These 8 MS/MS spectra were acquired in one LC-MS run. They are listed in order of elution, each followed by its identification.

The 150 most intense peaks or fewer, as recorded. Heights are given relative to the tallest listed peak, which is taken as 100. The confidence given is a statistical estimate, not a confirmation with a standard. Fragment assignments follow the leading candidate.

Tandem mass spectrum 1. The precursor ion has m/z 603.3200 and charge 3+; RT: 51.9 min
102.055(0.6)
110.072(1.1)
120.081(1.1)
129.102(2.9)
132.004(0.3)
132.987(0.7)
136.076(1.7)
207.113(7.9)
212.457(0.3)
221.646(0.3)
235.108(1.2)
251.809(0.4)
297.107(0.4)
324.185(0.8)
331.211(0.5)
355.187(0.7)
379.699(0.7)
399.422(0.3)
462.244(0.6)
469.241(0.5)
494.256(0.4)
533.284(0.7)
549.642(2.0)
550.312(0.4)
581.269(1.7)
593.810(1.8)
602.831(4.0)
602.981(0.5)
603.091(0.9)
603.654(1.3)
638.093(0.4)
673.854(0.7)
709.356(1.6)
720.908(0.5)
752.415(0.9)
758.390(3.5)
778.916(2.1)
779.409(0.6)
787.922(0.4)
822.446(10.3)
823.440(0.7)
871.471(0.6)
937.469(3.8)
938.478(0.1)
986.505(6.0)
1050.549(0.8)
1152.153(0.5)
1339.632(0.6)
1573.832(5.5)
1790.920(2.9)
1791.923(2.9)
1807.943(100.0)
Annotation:
120.081 → Imm-F
136.076 → Imm-Y
207.113 → a2+
235.108 → b2+
297.107 → y2+
355.187 → y5++
379.699 → b7++
462.244 → b4+
469.241 → y7++
533.284 → b5+
581.269 → y4+
673.854 → y11++
709.356 → y5+
758.390 → b7+
778.916 → y13-NH3++
822.446 → y6+
871.471 → b8+
937.469 → y7+
938.478 → y7+ 13C
986.505 → b9+
1050.549 → y8+
1573.832 → y13+
1807.943 → prec+
Rank 1: SFARAPQLDLKRQYD - probable
Calculated mass: 1806.9377 Da
Measured neutral mass: 1806.938 Da

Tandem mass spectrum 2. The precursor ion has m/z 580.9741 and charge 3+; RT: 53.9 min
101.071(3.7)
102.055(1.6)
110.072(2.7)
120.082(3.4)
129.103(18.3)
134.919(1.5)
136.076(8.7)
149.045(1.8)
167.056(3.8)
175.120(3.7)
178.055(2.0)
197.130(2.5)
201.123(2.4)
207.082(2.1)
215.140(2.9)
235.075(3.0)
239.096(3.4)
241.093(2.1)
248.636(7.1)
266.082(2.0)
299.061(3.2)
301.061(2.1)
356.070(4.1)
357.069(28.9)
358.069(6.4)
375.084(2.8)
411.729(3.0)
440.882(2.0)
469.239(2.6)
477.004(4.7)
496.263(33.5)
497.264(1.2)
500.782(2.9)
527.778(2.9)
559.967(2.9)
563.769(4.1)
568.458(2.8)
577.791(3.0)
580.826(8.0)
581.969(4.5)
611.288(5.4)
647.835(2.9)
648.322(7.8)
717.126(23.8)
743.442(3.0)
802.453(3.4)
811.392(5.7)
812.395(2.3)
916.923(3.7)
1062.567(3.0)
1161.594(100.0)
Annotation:
101.071 → Imm-Q
110.072 → Imm-H
175.120 → y1+
207.082 → a2+
235.075 → b2+
248.636 → y4++
496.263 → y4+
497.264 → y4+ 13C
611.288 → y5+
647.835 → y11++
802.453 → b7+
811.392 → y7+
812.395 → y7+ 13C
Rank 1: M(ox)SVLKNLQSLDPSHR - confident
Calculated mass: 1739.8989 Da
Measured neutral mass: 1739.900 Da

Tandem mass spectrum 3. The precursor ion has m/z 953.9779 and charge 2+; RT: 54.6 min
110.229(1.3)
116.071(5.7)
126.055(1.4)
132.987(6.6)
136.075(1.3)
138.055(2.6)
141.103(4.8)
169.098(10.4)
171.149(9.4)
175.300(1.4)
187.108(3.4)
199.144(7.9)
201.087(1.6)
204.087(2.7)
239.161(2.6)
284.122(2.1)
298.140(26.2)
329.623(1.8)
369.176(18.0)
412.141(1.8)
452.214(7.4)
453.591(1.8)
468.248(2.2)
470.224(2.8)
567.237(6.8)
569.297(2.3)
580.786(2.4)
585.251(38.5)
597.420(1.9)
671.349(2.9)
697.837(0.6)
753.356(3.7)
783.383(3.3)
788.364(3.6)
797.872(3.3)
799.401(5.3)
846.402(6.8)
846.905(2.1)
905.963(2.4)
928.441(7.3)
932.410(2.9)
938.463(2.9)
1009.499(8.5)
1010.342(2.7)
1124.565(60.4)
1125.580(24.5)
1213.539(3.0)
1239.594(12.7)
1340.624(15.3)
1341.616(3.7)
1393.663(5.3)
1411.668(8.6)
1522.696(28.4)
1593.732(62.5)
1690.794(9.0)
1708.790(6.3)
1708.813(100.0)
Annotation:
116.071 → y1+
169.098 → y2-H2O+
171.149 → a2+
187.108 → y2+
199.144 → b2+
201.087 → int AE
298.140 → y3-H2O+
369.176 → int PAEA
470.224 → int PAEAT
585.251 → int PAEATD
671.349 → y6+
697.837 → y13-NH3++
783.383 → b8+
797.872 → y15-NH3++
799.401 → y7+
846.402 → y16-NH3++
846.905 → y16-NH3++ 13C
928.441 → y8+
1009.499 → y9-H2O+
1124.565 → y10+
1239.594 → y11+
1340.624 → y12+
1341.616 → y12+ 13C
1393.663 → y13-H2O+
1411.668 → y13+
1522.696 → y14-H2O+
1593.732 → y15-H2O+
1690.794 → y16-H2O+
1708.813 → y16+
Rank 1: VVPAEATDPVEQRAQEAP - confident
Calculated mass: 1905.9432 Da
Measured neutral mass: 1905.941 Da

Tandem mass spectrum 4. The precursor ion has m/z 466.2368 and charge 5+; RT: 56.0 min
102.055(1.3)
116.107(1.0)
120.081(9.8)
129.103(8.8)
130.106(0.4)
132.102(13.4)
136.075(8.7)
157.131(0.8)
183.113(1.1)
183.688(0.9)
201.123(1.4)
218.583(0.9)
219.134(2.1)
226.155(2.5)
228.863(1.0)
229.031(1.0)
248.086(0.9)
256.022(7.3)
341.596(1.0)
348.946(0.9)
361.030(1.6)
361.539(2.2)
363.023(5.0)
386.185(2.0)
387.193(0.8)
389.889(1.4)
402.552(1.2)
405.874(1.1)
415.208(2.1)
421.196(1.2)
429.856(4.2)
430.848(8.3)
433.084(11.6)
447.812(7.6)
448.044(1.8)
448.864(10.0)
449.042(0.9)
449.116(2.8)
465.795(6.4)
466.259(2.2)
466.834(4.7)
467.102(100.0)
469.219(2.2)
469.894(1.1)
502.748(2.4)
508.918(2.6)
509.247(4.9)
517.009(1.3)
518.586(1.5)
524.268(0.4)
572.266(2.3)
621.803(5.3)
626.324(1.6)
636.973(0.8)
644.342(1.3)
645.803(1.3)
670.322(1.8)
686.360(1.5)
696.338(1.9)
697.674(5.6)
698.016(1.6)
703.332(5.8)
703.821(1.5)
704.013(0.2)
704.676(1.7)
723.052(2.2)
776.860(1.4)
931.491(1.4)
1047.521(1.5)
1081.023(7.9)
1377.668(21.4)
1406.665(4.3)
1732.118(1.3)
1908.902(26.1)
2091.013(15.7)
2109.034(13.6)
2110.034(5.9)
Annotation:
102.055 → Imm-E
120.081 → Imm-F
132.102 → y1+
136.075 → Imm-Y
201.123 → y2-H2O+
219.134 → y2+
226.155 → b2+
386.185 → b3+
469.219 → b11+++
572.266 → b9++
621.803 → b10++
636.973 → b15+++
703.332 → b11++
776.860 → b12++
1908.902 → b15+
2091.013 → b17-H2O+
2109.034 → b17+
2110.034 → b17+ 13C
Rank 1: PKC(cam)PKC(cam)DKEVYFAERVTSL - confident
Calculated mass: 2326.1450 Da
Measured neutral mass: 2326.148 Da

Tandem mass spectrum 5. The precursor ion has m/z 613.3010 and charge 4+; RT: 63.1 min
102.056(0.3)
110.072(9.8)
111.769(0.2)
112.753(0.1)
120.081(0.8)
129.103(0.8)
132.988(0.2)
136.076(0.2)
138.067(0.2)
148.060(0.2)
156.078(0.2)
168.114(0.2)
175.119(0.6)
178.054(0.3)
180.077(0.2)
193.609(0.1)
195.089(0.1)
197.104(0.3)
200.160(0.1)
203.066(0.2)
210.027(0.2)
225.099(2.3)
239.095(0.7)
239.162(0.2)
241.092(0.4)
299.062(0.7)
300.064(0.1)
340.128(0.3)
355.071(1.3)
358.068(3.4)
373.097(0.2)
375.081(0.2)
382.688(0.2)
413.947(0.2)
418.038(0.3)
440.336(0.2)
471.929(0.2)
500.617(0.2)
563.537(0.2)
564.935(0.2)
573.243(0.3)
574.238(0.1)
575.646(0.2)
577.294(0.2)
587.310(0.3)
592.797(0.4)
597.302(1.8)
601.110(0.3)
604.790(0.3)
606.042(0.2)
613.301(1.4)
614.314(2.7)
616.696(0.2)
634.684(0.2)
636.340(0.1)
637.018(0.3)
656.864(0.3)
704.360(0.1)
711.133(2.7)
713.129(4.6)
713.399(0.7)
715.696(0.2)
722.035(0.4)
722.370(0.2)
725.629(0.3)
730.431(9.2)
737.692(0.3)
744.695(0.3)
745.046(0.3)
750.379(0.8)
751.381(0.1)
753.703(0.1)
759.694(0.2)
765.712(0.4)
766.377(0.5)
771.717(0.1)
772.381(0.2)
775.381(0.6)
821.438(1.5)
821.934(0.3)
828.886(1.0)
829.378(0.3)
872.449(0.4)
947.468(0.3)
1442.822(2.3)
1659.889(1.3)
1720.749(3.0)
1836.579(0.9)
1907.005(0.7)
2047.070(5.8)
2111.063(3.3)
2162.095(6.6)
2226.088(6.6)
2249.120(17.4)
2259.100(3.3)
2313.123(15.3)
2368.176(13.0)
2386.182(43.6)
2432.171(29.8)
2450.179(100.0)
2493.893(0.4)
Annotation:
102.056 → Imm-E
110.072 → Imm-H
120.081 → Imm-F
175.119 → y1+
197.104 → a2+
225.099 → b2+
340.128 → b3+
597.302 → prec-CH4SO++++
613.301 → prec++++
636.340 → y16+++
656.864 → y11-NH3++
704.360 → y18+++
713.399 → y6-NH3+
730.431 → y6+
771.717 → y20+++
821.438 → y14-NH3++
821.934 → y14-NH3++ 13C
1442.822 → y12+
1720.749 → b15+
1907.005 → y16+
2047.070 → y18-CH4SO+
2111.063 → y18+
2162.095 → y19-CH4SO+
2226.088 → y19+
2249.120 → y20-CH4SO+
2313.123 → y20+
2450.179 → prec+
Rank 1: HSDGM(ox)FTSELSRLQDSARLQR - probable
Calculated mass: 2449.1768 Da
Measured neutral mass: 2449.175 Da

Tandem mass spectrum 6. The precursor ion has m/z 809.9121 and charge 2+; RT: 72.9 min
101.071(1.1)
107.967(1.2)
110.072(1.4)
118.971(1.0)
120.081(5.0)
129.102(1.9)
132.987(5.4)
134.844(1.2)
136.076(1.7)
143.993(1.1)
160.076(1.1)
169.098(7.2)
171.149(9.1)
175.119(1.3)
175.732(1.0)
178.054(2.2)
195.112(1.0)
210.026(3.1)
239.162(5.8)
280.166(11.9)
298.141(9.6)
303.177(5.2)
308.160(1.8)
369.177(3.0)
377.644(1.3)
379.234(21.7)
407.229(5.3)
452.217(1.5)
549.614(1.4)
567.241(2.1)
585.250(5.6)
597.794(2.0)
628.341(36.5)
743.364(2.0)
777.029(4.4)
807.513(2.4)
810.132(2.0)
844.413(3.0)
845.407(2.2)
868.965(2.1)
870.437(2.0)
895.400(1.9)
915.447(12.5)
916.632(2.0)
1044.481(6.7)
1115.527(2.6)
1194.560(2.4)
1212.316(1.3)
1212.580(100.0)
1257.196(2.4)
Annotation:
101.071 → Imm-Q
169.098 → int PA
175.119 → y1+
280.166 → a3+
298.141 → int PAE
303.177 → y2+
308.160 → b3+
369.177 → int PAEA
379.234 → a4+
407.229 → b4+
585.250 → int PAEATD
597.794 → y11-H2O++
628.341 → y5+
743.364 → y6+
844.413 → y7+
915.447 → y8+
1044.481 → y9+
1115.527 → y10+
1194.560 → y11-H2O+
1212.580 → y11+
Rank 1: (pyro)-QPVVPAEATDPVEQR - probable
Calculated mass: 1617.7999 Da
Measured neutral mass: 1617.810 Da

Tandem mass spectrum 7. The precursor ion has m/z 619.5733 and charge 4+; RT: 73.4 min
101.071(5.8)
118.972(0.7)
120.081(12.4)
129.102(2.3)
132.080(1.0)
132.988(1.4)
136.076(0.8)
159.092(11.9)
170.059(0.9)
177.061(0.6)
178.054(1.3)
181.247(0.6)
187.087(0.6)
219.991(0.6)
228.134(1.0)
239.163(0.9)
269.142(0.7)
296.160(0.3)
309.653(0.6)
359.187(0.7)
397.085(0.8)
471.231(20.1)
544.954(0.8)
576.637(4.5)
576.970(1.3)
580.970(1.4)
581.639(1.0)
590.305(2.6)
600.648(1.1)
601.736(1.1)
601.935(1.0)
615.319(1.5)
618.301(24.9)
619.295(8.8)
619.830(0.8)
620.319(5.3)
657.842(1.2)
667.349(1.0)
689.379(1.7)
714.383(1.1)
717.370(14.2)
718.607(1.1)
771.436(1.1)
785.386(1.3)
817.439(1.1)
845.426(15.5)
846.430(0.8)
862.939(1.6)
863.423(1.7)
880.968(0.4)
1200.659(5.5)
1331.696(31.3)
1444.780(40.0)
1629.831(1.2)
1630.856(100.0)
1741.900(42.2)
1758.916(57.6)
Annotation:
101.071 → Imm-Q
120.081 → Imm-F
159.092 → Imm-W
228.134 → int VQ
309.653 → b5++
359.187 → b6++
471.231 → b4+
615.319 → prec-NH3++++
657.842 → y11-NH3++
714.383 → y12-NH3++
717.370 → b6+
845.426 → b7+
846.430 → b7+ 13C
1200.659 → y10+
1331.696 → y11+
1444.780 → y12+
1630.856 → y13+
1741.900 → y14-NH3+
1758.916 → y14+
Rank 1: RAQDFVQWLMNTKRNRNNIA - probable
Calculated mass: 2474.2713 Da
Measured neutral mass: 2474.264 Da

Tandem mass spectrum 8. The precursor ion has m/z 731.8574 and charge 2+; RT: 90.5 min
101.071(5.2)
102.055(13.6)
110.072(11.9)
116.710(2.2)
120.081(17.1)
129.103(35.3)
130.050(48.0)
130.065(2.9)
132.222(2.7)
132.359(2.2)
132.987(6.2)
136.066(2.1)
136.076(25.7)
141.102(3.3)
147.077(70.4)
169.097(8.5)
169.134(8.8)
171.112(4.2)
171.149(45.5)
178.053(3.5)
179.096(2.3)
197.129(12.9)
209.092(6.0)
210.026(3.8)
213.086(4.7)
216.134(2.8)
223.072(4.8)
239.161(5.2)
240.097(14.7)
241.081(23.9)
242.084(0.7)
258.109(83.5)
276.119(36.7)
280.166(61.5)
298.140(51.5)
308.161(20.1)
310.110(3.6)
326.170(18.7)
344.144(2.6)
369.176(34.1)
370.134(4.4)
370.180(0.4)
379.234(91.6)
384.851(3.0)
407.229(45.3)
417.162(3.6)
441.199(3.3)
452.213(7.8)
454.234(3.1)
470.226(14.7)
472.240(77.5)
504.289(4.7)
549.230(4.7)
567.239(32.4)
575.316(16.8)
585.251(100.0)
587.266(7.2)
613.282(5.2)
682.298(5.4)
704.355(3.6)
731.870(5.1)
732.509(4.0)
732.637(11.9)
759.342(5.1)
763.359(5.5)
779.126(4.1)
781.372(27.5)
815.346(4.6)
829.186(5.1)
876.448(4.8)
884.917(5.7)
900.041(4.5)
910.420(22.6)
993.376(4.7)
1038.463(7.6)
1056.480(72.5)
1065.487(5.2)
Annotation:
101.071 → Imm-Q
102.055 → Imm-E
130.050 → y1-NH3+
141.102 → int PA-CO
147.077 → y1+
169.097 → int PA
169.134 → int PV-CO
197.129 → int PV
209.092 → b2+
213.086 → int DP
258.109 → y2-H2O+
276.119 → y2+
280.166 → a3+
298.140 → int PAE
308.161 → b3+
326.170 → int PVE
369.176 → int PAEA
370.180 → int PAEA 13C
379.234 → a4+
407.229 → b4+
417.162 → int EATD
441.199 → int DPVE
454.234 → y4-H2O+
470.226 → int PAEAT
472.240 → y4+
504.289 → b5+
575.316 → b6+
585.251 → int PAEATD
587.266 → y5+
704.355 → b7+
759.342 → y7+
876.448 → b9+
1038.463 → y10-H2O+
1056.480 → y10+
Rank 1: (pyro)-QPVVPAEATDPVEQ - confident
Calculated mass: 1461.6987 Da
Measured neutral mass: 1461.700 Da

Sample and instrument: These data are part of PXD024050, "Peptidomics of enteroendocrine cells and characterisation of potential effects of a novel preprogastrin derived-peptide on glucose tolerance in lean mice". The sample comes from Mus musculus. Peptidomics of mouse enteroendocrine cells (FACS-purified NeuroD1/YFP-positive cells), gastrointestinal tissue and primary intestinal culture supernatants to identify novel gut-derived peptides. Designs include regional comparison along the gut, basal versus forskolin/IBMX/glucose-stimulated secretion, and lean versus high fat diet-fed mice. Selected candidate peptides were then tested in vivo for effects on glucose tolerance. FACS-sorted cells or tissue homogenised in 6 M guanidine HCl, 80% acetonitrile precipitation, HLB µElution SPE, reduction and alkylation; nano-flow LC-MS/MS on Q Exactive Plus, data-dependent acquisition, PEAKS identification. Enzyme: none (no digestion step).